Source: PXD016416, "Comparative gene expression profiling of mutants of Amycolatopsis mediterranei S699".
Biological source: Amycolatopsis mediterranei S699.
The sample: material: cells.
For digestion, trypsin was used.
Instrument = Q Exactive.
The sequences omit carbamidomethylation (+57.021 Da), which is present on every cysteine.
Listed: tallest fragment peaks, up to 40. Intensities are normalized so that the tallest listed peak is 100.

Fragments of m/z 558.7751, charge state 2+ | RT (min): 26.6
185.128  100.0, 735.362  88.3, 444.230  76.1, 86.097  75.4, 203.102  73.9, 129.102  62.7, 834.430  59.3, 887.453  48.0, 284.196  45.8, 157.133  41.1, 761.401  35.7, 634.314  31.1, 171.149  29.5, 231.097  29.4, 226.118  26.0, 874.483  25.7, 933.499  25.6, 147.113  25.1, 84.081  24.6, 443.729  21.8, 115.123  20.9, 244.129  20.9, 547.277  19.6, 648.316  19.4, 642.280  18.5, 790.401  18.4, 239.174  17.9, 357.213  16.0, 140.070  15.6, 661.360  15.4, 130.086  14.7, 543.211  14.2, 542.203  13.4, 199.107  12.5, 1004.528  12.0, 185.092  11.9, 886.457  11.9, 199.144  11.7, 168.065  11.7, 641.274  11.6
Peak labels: 147.11 y1; 886.46 y8; 443.73 y8^2; 231.10 b2; 129.10 y1-H2O; 130.09 y1-NH3; 203.10 a2; 84.08 imm K-NH3
Best hit: TEPEDEAVVK
How sure: 60%
Alternative assignments: something unlisted, 40%
Observed mass: 1115.536 Da
Probable second peptide in the scan: IAVVTSSANGAK, charge 2, m/z 559.31; its peaks: 185.13 b2; 284.20 b3; 634.31 y7; 735.36 y8; 834.43 y9; 933.50 y10